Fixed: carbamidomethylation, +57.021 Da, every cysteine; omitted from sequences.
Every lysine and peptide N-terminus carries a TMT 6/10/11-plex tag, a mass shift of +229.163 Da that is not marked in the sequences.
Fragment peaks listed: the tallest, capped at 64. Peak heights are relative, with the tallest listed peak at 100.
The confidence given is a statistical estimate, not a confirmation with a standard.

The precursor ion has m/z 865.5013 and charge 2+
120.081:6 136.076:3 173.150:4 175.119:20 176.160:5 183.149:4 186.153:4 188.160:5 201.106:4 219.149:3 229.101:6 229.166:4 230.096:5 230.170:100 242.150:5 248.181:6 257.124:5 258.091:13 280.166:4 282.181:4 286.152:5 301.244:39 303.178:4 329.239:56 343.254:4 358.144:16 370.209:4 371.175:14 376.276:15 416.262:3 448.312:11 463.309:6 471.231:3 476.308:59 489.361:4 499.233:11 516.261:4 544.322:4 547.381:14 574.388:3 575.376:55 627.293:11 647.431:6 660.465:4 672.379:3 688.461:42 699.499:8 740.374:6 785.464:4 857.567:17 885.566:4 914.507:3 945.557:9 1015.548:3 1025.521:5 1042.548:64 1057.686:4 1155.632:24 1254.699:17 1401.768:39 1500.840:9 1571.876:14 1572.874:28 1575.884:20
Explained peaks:
y1	175.119
y2	303.178
y3	416.262
y4	544.322
y5	672.379
y6	785.464
y8	1042.548
y9	1155.632
y10	1254.699
y11	1401.768
b1	329.239
b2	476.308
b3	575.376
b4	688.461
y2-NH3	286.152
y8-NH3	1025.521
a1	301.244
a2	448.312
a3	547.381
a4	660.465
int PC-CO	230.096
int IQ	242.150
int QQ	257.124
int PC	258.091
int IQQ	370.209
int LPC	371.175
int PCIQ	499.233
int PCIQQ	627.293
int PCIQQI	740.374
imm. F	120.081
whole tag	230.170
Assignment: VFVLPCIQQIQR, 99%
PTMs: only the fixed ones; Molecular formula: C76[13C]4H133N20[15N]O19S; Monoisotopic mass: 1728.9912 Da; Precursor mass error: -1.8 ppm; Cleavages seen: 10 of 11; Protein match: Flotillin-1 (FLOT1, O75955); Protein positions: 29-40; Measured neutral mass: 1728.988 Da

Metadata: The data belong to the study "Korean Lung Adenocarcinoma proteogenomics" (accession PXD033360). The specimen is from Homo sapiens. Sample details: material: lung tissue; clinical group: never-smoker lung adenocarcinoma without EGFR or ALK alteration; extract: tryptic peptides, high-pH reversed-phase fraction, global proteome; fraction: 5. Digestion enzyme: trypsin. Instrument: Q Exactive (fragmentation by HCD).